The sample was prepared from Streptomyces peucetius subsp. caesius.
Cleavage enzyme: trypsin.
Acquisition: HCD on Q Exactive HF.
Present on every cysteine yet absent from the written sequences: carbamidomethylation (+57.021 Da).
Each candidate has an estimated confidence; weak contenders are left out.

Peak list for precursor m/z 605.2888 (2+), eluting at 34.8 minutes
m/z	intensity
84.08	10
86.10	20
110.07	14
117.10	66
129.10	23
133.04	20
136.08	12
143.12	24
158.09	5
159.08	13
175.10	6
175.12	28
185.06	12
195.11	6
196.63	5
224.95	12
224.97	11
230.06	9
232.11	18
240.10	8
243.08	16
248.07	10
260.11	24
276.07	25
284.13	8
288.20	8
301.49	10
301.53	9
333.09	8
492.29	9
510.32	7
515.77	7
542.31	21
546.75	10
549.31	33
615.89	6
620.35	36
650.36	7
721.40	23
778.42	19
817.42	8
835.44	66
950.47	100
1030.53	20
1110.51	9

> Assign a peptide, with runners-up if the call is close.
VCDGGTAGGFLR (prob. 99%)

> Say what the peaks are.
{"y(1)": 175.12, "y(2)": 288.20, "y(4)": 492.29, "y(5)": 549.31, "y(6)": 620.35, "y(7)": 721.40, "y(8)": 778.42, "y(9)": 835.44, "y(10)": 950.47, "y(11)": 1110.51, "b(2)": 260.11, "y(1)-17": 158.09, "y(9)-18": 817.42, "y(11)-18^2+": 546.75, "a(2)": 232.11, "internal-GT": 159.08, "internal-CD-28": 248.07, "internal-CD": 276.07, "internal-CDG": 333.09, "imm. L/I": 86.10, "imm. C(cam)": 133.04}

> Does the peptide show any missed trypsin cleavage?
No missed sites.